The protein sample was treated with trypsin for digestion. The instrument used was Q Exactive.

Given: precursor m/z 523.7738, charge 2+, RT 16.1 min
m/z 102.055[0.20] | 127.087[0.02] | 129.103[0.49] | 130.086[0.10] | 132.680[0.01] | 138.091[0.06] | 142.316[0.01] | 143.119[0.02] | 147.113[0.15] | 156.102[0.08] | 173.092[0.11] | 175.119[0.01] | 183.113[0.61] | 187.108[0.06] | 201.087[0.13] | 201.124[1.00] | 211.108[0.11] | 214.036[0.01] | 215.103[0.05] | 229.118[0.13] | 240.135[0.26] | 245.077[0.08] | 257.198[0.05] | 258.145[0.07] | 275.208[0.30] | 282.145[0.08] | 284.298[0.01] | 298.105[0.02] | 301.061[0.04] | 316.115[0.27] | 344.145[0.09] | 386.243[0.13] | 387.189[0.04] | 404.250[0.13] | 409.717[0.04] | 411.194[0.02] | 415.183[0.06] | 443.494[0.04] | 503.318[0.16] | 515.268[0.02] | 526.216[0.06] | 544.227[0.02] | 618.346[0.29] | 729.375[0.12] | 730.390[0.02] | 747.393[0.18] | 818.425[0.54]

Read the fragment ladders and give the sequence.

The precursor ion (m/z 523.7738, charge 2+) has a neutral mass of 1045.533 Da.

The y series goes from the C-terminus, and its starting value is water plus a proton (19.018):
y1 147.113: +128.095 = K
y2 275.208: +128.095 = K
y3 404.250: +129.042 = E
y4 503.318: +99.068 = V
y5 618.346: +115.028 = D
y6 747.393: +129.047 = E
y7 818.425: +71.032 = A
Gap from the last y ion to MH+: 228.12 = perhaps D + L/I, or E + V (order unknown)

Reading the b ions from the N-terminus, with a proton (1.007) as the start:
b2 229.118: +228.111 = perhaps D + L/I, or E + V, or M + P (order unknown)
b ion 544.227: +315.109 = perhaps E + W (order unknown)

Putting the steps together: (228.111 Da)AEDVEKK. This is not a full sequence.

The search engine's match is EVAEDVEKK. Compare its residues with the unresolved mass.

228.111: EV, 228.111 by calculation
Total: 1045.529 Da calculated, 1045.533 Da from the precursor.

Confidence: confident
Ion assignments: 102.055 is a_1, 129.103 is y_1-H2O, 130.086 is y_1-NH3, 147.113 is y_1, 173.092 is internal-AE-CO, 187.108 is internal-DV-CO, 201.087 is internal-AE, 201.124 is a_2, 211.108 is b_2-H2O, 215.103 is internal-DV, 229.118 is b_2, 240.135 is internal-EK-H2O, 245.077 is internal-ED, 257.198 is y_2-H2O, 258.145 is internal-EK, 275.208 is y_2, 282.145 is b_3-H2O, 298.105 is internal-AED-H2O, 316.115 is internal-AED, 344.145 is internal-EDV, 386.243 is y_3-H2O, 404.250 is y_3, 409.717 is y_7²⁺, 415.183 is internal-VAED, 503.318 is y_4, 526.216 is b_5-H2O, 544.227 is b_5, 618.346 is y_5, 729.375 is y_6-H2O, 747.393 is y_6, 818.425 is y_7